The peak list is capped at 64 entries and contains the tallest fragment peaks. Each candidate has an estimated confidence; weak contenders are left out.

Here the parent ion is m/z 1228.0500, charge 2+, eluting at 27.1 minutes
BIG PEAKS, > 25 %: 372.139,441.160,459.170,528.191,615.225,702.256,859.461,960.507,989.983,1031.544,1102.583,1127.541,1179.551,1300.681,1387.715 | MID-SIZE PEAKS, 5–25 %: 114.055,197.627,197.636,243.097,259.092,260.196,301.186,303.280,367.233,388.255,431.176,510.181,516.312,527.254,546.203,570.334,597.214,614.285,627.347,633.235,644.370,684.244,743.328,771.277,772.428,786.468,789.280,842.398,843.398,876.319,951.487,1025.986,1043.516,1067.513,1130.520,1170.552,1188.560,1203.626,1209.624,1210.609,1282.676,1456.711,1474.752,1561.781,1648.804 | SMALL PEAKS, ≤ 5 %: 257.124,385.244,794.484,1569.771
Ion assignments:
m/z 114.055: b1
m/z 243.097: b2
m/z 257.124: internal-QQ
m/z 259.092: internal-EE
m/z 260.196: y2
m/z 372.139: b3
m/z 388.255: y3
m/z 431.176: a4
m/z 441.160: b4-18
m/z 459.170: b4
m/z 516.312: y4
m/z 528.191: b5-18
m/z 546.203: b5
m/z 615.225: b6-18
m/z 627.347: y5-17
m/z 633.235: b6
m/z 644.370: y5
m/z 702.256: b7-18
m/z 772.428: y6
m/z 789.280: b8-18
m/z 859.461: y7
m/z 876.319: b9-18
m/z 960.507: y8
m/z 1031.544: y9
m/z 1102.583: y10
m/z 1203.626: y11
m/z 1282.676: y12-18
m/z 1300.681: y12
m/z 1387.715: y13
m/z 1474.752: y14
m/z 1561.781: y15
m/z 1648.804: y16
Proposed sequence: (+42.01)-AEESSSSSSSSSPTAATSQQQQLK, probability 99%
Matched intensity: 62% | Backbone bonds with an ion: 21 of 23 | Protein match: Cullin-4B (CUL4B, Q13620) | Location: 135-158 | Neutral mass: 2454.085 Da | Residues the ladder does not order: L23-K24

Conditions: organism=Homo sapiens. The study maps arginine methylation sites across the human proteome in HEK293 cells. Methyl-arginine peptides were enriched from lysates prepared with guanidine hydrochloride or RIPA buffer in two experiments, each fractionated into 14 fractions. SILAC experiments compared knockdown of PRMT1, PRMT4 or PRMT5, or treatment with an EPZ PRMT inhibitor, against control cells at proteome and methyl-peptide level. Sample details: strain: HEK293; material: cells; extract: total proteome; method: SILAC labelling; fraction: 08. The fragmentation method was HCD.